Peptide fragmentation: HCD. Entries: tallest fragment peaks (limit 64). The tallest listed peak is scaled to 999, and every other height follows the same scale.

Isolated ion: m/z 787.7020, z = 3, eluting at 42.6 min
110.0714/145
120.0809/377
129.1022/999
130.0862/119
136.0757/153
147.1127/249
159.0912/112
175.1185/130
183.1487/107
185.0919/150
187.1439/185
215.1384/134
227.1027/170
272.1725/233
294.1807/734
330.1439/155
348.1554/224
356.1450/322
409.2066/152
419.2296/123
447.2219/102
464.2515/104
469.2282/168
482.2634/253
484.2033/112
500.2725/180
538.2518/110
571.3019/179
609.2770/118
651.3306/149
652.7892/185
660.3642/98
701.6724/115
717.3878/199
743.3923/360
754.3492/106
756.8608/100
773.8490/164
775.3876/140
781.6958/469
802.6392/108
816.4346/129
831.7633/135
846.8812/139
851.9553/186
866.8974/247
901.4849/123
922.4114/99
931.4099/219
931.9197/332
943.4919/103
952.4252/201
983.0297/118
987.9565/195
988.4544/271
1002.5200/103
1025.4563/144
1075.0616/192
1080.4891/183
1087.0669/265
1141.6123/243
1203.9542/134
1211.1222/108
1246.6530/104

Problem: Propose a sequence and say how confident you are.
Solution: EEKIEWLESHQDADIEDFK
ID confidence: 99%

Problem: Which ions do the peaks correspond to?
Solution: 110.0714 (imm H), 120.0809 (imm F), 129.1022 (y1-H2O), 130.0862 (y1-NH3), 147.1127 (y1), 159.0912 (imm W), 185.0919 (b3-H2O++), 294.1807 (y2), 409.2066 (y3), 482.2634 (b4-H2O), 500.2725 (b4), 538.2518 (y4), 609.2770 (y10++), 651.3306 (y5), 652.7892 (y11++), 701.6724 (y17+++), 754.3492 (b12-NH3++), 773.8490 (y13++), 781.6958 (precursor-H2O+++), 846.8812 (b14-H2O++), 866.8974 (y14++), 922.4114 (y15-H2O++), 931.4099 (y15++), 931.9197 (y15++ 13C), 952.4252 (y8), 987.9565 (y16++), 988.4544 (y16++ 13C), 1025.4563 (b17-H2O++), 1080.4891 (y9)